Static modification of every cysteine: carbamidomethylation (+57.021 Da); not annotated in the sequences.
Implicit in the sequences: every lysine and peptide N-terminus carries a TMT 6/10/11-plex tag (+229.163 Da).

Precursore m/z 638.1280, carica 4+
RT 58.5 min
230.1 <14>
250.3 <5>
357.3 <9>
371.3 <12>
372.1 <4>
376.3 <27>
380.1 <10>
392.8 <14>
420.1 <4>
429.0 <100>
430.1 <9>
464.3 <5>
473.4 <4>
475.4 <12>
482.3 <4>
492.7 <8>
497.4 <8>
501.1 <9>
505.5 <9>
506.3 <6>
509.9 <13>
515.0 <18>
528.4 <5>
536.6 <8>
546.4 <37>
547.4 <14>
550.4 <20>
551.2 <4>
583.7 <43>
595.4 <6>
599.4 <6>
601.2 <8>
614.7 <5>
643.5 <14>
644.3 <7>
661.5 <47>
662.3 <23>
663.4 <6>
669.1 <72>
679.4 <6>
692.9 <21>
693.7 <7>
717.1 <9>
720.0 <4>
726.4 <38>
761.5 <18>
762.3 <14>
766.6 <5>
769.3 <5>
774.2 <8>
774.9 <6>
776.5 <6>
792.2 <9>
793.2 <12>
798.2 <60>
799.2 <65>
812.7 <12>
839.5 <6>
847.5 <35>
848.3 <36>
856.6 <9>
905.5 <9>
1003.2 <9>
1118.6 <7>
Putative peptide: LRLEDATAEGVFKDAVK - 99%
Elemental formula: C106[13C]12H196N25[15N]3O33 | From protein: Uncharacterized protein (PCAL00307_LOCUS5797, A0A7S3ZQA9) | Residues: 410-426 | Residues the ladder does not order: L1-R2, L3-E4, E9-V11
What each peak is: b(5)^2 at 429.0, b(14)^3 at 669.1, y(4) at 661.5, y(6)^2 at 583.7, y(9)^2 at 726.4, y(3) at 546.4, y(12)^2 at 847.5, y(1) at 376.3, y(4) 13C at 662.3, b(11)^2 at 692.9, b(8)^2 at 550.4, y(10)^2 at 761.5, b(7)^2 at 515.0, b(10)^2 or y(4)-H2O at 643.5, y(3) 13C at 547.4, y(5)^2 at 509.9, y(2) at 475.4, b(4)^2 at 371.3, y(13)^2 at 905.5, y(9)-H2O^2 at 717.1, b(5) at 856.6, b(5)-NH3 at 839.5, b(3)-NH3 at 595.4, y(3)-H2O at 528.4, b(12)^2 at 766.6, b(6)^2 at 464.3, b(2)^2 at 250.3, b(2)-NH3 at 482.3

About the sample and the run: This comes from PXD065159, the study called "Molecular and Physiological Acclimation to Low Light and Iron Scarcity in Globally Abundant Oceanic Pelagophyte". organism=Pelagomonas calceolata. Enzyme used for proteolysis: trypsin. Setup: LTQ Orbitrap Velos, CID. The fragment scans are low resolution (about ±0.5 m/z).